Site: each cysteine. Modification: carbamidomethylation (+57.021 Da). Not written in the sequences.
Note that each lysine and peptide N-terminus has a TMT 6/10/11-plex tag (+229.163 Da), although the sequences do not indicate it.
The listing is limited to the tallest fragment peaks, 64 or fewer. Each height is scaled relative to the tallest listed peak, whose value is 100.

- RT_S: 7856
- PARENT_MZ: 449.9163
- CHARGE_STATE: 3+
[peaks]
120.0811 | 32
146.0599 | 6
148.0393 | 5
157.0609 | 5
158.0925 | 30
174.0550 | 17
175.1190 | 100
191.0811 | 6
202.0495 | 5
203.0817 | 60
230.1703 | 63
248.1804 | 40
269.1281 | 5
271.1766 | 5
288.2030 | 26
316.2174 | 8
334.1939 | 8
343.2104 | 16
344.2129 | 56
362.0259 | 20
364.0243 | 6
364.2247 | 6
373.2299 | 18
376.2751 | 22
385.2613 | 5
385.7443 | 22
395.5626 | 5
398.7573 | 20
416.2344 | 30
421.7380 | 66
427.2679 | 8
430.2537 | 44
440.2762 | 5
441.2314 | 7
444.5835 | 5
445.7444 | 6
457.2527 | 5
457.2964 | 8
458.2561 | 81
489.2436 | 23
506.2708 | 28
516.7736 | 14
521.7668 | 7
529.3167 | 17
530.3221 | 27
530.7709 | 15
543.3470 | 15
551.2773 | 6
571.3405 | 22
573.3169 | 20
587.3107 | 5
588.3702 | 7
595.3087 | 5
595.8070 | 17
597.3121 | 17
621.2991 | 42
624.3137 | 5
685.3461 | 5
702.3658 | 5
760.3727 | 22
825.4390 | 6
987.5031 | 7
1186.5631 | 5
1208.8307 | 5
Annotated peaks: 158.0925 (y1-NH3) | 175.1190 (y1) | 230.1703 (cleaved tag) | 271.1766 (y2-NH3) | 288.2030 (y2) | 316.2174 (a1) | 344.2129 (b1) | 364.2247 (b4++) | 421.7380 (b5++) | 441.2314 (b2-NH3) | 445.7444 (y6++) | 458.2561 (b2) | 489.2436 (y3-NH3) | 506.2708 (y3) | 521.7668 (b6-H2O++) | 530.7709 (b6++) | 543.3470 (a3) | 571.3405 (b3) | 587.3107 (b7++) | 621.2991 (y4) | 760.3727 (y5-NH3) | 825.4390 (b5-NH3) | 987.5031 (y7-NH3)
Assignment: NNLRDW(diox)LR
Probability correct: 90%
Alternative assignments: none close
Chemical formula: C55[13C]4H95N18[15N]O17
Precursor mass error: +1.0 ppm
Intensity explained: 53%
Cleavages seen: 7 of 7

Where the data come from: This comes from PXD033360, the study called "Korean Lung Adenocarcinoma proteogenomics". Biological source: Homo sapiens. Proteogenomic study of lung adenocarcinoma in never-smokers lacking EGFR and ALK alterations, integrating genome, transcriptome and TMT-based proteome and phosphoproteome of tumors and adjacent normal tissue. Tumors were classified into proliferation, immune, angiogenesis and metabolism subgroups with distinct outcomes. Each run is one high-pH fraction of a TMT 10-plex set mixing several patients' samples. Digestion enzyme: trypsin. Instrument: Q Exactive (fragmentation by HCD).